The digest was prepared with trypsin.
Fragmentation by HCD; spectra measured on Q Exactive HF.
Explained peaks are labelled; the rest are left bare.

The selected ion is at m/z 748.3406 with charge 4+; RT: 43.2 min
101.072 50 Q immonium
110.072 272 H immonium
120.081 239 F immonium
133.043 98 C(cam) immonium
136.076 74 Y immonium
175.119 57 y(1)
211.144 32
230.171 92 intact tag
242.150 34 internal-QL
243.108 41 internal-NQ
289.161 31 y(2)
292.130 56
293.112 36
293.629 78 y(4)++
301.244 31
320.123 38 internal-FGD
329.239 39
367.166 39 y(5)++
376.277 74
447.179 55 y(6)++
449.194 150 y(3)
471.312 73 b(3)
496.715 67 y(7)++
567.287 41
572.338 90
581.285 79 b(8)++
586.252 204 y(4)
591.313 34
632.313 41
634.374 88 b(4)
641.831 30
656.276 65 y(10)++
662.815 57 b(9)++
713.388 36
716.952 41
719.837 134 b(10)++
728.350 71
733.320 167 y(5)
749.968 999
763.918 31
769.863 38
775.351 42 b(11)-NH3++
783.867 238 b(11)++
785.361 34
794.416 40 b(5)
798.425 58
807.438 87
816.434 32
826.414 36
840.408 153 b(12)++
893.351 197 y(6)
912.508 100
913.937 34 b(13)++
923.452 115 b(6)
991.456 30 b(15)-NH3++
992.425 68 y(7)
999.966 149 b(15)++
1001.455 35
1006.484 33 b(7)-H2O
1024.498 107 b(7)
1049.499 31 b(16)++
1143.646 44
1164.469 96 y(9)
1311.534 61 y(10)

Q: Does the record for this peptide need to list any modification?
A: Yes, record a TMT 6/10/11-plex tag on the N-terminus, carbamidomethylation on C5, carbamidomethylation on C17 and carbamidomethylation on C20.

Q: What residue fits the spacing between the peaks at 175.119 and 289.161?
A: The gap equals 114.042 and corresponds to asparagine (N), which has a residue mass of 114.043.

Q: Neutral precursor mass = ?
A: Evaluating 4 × (m/z − 1.00728) gives 2989.333 Da.

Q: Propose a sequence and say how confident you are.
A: (+229.16)-GLAYC(+57.02)ETHYNQLFGDVC(+57.02)FHC(+57.02)NR [secure, 99%]

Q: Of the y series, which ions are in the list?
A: y1, y2, y3, y4, y5, y6, y7, y9 and y10.

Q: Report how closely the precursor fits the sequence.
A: The error is +2.4 ppm, given a calculated m/z of 748.3388.

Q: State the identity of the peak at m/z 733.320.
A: m/z 733.320 corresponds to y(5), i.e. the last 5 residues (FHCNR), charge 1+.

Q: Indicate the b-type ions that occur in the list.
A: b3, b4, b5, b6, b7, b8, b9, b10, b11, b12, b13, b15 and b16.